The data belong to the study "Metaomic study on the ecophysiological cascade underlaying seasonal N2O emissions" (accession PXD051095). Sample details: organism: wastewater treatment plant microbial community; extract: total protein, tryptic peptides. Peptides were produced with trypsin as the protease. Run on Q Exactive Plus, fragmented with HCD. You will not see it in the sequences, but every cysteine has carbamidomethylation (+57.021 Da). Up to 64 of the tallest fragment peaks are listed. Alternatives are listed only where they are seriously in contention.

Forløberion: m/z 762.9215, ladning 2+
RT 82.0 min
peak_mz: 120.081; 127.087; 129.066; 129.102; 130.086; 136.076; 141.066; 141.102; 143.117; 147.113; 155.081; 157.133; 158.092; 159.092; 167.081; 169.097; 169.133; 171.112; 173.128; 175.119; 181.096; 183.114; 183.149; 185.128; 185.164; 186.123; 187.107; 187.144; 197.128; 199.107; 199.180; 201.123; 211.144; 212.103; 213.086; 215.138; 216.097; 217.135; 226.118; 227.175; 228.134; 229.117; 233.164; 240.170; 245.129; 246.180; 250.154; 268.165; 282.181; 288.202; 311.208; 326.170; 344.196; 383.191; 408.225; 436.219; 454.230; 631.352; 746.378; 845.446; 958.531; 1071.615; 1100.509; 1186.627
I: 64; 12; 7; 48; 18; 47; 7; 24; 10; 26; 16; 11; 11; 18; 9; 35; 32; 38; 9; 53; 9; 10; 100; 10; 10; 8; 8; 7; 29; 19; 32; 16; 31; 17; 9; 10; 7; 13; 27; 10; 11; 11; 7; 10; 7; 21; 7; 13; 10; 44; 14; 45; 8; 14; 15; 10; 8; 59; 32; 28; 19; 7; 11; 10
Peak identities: 129.066 -> b2; 158.092 -> y1-17; 175.119 -> y1; 226.118 -> b3; 268.165 -> internal GPI; 326.170 -> internal PID; 383.191 -> internal GPID; 436.219 -> b5-18; 454.230 -> b5; 631.352 -> y6; 746.378 -> y7; 845.446 -> y8; 958.531 -> y9; 1071.615 -> y10
Possible identities:
1) AGPIDILVN[+0.9840]NAGITR (near certain, 98%)
Modified residues: deamidation on N9; Backbone bonds with an ion: 8 of 14; Protein: 3-oxoacyl-[acyl-carrier-protein] reductase FabG (fabG_5, A0A080LSW6); Protein positions: 80-94; Order taken from the database: A1-G2, I4-D5, N10-T14